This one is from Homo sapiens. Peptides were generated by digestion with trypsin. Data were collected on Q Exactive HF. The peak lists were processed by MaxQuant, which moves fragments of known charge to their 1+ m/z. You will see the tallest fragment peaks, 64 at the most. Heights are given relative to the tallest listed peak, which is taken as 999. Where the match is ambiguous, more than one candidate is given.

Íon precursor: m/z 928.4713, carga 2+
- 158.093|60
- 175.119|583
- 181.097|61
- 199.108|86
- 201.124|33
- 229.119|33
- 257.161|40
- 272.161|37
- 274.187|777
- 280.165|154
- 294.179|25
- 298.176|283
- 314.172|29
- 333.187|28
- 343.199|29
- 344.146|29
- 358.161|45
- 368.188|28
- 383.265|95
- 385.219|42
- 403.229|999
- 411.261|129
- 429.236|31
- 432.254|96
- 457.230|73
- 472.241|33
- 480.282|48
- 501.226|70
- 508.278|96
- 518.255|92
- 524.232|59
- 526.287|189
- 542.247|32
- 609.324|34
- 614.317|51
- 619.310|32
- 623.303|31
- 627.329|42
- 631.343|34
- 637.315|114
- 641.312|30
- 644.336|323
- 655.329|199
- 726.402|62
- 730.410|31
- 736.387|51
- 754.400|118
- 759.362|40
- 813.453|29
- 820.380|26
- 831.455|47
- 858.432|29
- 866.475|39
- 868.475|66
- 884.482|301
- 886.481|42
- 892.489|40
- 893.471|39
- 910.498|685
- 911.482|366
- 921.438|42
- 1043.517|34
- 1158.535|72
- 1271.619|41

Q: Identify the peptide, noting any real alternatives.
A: SAIAELLDNAVDPDVSAR
Confidence in the match: secure, 99%

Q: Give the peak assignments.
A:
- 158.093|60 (y1-NH3)
- 175.119|583 (y1)
- 181.097|61 (n/a)
- 199.108|86 (n/a)
- 201.124|33 (n/a)
- 229.119|33 (n/a)
- 257.161|40 (n/a)
- 272.161|37 (b3)
- 274.187|777 (n/a)
- 280.165|154 (n/a)
- 294.179|25 (n/a)
- 298.176|283 (n/a)
- 314.172|29 (n/a)
- 333.187|28 (y3)
- 343.199|29 (b4)
- 344.146|29 (n/a)
- 358.161|45 (n/a)
- 368.188|28 (n/a)
- 383.265|95 (n/a)
- 385.219|42 (n/a)
- 403.229|999 (n/a)
- 411.261|129 (n/a)
- 429.236|31 (n/a)
- 432.254|96 (y4)
- 457.230|73 (n/a)
- 472.241|33 (b5)
- 480.282|48 (n/a)
- 501.226|70 (n/a)
- 508.278|96 (n/a)
- 518.255|92 (n/a)
- 524.232|59 (n/a)
- 526.287|189 (n/a)
- 542.247|32 (n/a)
- 609.324|34 (n/a)
- 614.317|51 (n/a)
- 619.310|32 (n/a)
- 623.303|31 (n/a)
- 627.329|42 (n/a)
- 631.343|34 (n/a)
- 637.315|114 (n/a)
- 641.312|30 (n/a)
- 644.336|323 (y6)
- 655.329|199 (n/a)
- 726.402|62 (n/a)
- 730.410|31 (n/a)
- 736.387|51 (n/a)
- 754.400|118 (n/a)
- 759.362|40 (y7)
- 813.453|29 (n/a)
- 820.380|26 (n/a)
- 831.455|47 (n/a)
- 858.432|29 (y8)
- 866.475|39 (n/a)
- 868.475|66 (n/a)
- 884.482|301 (n/a)
- 886.481|42 (n/a)
- 892.489|40 (n/a)
- 893.471|39 (n/a)
- 910.498|685 (n/a)
- 911.482|366 (n/a)
- 921.438|42 (n/a)
- 1043.517|34 (y10)
- 1158.535|72 (y11)
- 1271.619|41 (y12)

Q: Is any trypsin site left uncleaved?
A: Zero.